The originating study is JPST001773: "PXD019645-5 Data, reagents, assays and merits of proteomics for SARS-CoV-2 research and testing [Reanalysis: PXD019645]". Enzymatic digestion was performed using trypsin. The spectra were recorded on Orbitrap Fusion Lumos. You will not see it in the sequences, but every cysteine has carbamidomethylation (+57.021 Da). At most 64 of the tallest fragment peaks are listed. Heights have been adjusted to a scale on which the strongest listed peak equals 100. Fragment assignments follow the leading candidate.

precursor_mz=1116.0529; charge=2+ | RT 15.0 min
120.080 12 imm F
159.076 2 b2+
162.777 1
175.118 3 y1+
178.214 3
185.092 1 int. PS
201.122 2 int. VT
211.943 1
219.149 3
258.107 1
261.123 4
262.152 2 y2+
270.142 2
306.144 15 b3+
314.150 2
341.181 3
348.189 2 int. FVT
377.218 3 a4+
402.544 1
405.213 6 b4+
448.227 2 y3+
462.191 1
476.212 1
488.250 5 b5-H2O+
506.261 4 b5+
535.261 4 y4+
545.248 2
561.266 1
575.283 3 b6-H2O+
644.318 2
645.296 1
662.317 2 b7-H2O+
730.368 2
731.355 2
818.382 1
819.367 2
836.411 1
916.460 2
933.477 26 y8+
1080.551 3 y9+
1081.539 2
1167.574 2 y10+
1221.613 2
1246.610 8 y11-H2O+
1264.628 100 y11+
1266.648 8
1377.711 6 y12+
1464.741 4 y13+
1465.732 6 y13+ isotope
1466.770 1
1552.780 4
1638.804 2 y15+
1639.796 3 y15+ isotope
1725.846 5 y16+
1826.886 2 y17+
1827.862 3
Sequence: SAFVTSSSSLPSFPSTLSWSR (confidence 0.99)
Modifications: none
Calculated monoisotopic mass: 2230.0906 Da
Matched intensity: 80%
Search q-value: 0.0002
Neutral mass: 2230.091 Da